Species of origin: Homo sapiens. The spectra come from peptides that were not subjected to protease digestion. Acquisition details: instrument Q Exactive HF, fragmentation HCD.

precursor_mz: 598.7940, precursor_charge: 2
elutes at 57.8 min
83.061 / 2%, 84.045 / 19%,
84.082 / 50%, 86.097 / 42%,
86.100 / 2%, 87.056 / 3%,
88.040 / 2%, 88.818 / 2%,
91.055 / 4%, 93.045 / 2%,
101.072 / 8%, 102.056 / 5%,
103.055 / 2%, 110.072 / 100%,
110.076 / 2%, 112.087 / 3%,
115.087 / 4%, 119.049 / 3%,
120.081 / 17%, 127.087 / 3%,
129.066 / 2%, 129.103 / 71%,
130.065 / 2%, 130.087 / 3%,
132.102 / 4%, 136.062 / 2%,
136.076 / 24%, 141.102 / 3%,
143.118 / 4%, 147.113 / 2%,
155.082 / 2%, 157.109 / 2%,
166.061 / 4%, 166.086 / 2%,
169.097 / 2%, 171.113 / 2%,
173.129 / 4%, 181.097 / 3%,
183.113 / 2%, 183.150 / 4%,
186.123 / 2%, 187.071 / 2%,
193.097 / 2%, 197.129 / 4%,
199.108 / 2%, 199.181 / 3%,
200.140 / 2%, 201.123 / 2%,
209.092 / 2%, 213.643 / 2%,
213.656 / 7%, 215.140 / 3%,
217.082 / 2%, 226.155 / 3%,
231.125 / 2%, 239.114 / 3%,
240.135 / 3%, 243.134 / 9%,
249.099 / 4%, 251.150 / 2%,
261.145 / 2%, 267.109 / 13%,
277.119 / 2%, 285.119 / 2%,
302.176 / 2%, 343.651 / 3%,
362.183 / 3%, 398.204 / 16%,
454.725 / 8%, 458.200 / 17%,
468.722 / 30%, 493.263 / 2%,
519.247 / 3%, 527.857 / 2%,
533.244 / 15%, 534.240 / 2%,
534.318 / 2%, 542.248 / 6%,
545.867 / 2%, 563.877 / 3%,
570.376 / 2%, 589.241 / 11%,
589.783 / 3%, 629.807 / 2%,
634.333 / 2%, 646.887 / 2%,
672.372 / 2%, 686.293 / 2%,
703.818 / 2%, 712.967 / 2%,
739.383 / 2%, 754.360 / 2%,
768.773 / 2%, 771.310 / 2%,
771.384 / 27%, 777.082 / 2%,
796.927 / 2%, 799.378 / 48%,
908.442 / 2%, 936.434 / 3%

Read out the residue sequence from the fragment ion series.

With m/z 598.7940 and charge 2+, the precursor has a neutral mass of 1195.573 Da.

y series | from C-terminus | start H2O + H+ (19.018):
y1 132.102: +113.084 = L/I
y2 261.145: +129.043 = E
y3 398.204: +137.059 = H
y 739.383: +341.179 = unidentified residues
From: last y ion; to: whole peptide (MH+); difference: 457.20 = unidentified residues

b series (read from the N-terminus; start 1.007, a proton):
b 458.200: +457.193 = unidentified residues
b 589.241: +131.041 = M
b 686.293: +97.052 = P
b 799.378: +113.085 = L/I
b 936.434: +137.056 = H
Gap from the last b ion to MH+ - H2O: 242.14 = maybe E + L/I, or K + N; order not shown

From these steps alone: <457.193>MPLHEL. I and L are not distinguished.

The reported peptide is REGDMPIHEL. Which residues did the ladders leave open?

REGD accounts for the 457.193 gap (calc. 457.192).
Its calculated mass is 1195.566 Da, and the precursor gives 1195.573.

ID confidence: near certain, 99%
Ions assigned: 84.045 (imm(E-H2O)), 86.097 (imm(L/I)), 88.040 (imm(D)), 102.056 (imm(E)), 110.072 (imm(H)), 112.087 (imm(R-NH3)), 132.102 (y1), 187.071 (int(EG)), 239.114 (int(HE-CO)), 243.134 (y2-H2O), 249.099 (int(HE-H2O)), 251.150 (int(IH)), 261.145 (y2), 267.109 (int(HE)), 343.651 (b6++), 398.204 (y3), 458.200 (b4), 468.722 (b8++), 533.244 (b9++), 589.241 (b5), 589.783 (precursor-H2O++), 686.293 (b6), 739.383 (y6), 771.384 (a7), 799.378 (b7), 908.442 (a8), 936.434 (b8)